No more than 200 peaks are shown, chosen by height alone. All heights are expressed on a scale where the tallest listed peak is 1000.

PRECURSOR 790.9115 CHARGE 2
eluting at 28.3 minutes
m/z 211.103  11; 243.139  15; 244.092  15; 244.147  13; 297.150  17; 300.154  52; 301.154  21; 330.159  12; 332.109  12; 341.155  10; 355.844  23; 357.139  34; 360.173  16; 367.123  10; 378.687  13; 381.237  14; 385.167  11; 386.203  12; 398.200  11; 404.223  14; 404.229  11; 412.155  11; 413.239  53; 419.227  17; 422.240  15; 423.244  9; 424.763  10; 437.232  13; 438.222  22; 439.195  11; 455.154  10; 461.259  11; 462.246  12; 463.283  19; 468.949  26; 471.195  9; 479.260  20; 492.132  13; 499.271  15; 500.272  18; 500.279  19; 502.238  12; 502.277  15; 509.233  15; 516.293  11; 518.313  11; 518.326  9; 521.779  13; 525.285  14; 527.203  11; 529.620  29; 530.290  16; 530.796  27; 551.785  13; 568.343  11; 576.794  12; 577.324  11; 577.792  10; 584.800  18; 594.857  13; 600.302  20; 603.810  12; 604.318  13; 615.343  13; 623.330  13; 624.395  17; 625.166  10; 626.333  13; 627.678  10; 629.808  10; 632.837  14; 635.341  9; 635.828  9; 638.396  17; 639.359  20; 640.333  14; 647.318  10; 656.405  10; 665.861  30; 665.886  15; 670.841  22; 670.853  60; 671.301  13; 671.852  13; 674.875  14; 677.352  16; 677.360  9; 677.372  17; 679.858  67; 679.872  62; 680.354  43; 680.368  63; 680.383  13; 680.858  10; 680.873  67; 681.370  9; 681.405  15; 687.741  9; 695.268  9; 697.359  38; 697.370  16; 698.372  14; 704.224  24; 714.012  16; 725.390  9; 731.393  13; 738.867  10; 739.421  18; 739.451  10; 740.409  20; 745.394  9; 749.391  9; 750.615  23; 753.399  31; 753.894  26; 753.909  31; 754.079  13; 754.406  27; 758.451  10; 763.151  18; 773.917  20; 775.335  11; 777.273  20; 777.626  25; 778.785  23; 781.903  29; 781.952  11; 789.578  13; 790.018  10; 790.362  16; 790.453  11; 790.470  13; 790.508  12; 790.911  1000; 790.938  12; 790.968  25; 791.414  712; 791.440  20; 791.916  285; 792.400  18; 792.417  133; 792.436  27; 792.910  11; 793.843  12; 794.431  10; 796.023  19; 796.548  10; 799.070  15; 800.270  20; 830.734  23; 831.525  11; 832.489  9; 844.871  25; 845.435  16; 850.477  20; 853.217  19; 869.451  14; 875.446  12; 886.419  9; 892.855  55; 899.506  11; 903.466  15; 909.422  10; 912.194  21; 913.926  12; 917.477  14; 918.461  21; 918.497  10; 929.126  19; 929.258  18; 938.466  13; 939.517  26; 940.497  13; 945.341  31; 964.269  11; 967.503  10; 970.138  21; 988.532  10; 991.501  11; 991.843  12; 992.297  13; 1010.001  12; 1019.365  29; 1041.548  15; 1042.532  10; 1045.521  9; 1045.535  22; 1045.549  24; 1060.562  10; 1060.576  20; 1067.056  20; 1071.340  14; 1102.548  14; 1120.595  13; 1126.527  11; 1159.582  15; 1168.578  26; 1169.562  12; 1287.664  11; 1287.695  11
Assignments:
422.240	y4
479.260	y5 +G
967.503	y9
1168.578	y11 +SN
584.800	y11 2+
300.154	b3 +(ac)-SVA
413.239	b4 +L
500.272	b5 +S
917.477	b8 +NRF
1045.549	b9 +Q
1102.548	b10 +G
551.785	b10 2+
1159.582	b11 +G
1287.664	b12 +K
679.858	b13 2+ +A
753.399	b14 2+ +F
404.229	y4-H2O
647.318	y7-NH3
632.837	y12-NH3 2+
635.341	b12-H2O 2+
635.828	b12-NH3 2+
670.853	b13-H2O 2+
781.903	p-H2O 2+
790.911	p 2+
386.203	int(ALSN)
423.244	y4 13C
680.354	b13 2+ 13C
680.858	b13 2+ 13C2
753.894	b14 2+ 13C
791.414	p 2+ 13C
791.916	p 2+ 13C2
792.417	p 2+ 13C3
Potential peptides:
1. (ac)-SVALSNRFQGGKAFG (confidence 99%)
Mods: acetylation on the N-terminus
Elemental formula: C70H109N21O21
Theoretical neutral mass: 1579.8107 Da
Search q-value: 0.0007
Protein's organism: Mus musculus
Observed mass: 1579.808 Da

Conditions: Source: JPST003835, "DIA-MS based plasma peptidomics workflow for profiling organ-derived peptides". The sample analysed here came from Mus musculus. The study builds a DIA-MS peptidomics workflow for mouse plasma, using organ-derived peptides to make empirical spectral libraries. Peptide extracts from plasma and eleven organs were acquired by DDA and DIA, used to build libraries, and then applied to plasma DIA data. No enzymatic digestion preceded the measurement of these peptides. Mass spectrometer: timsTOF HT.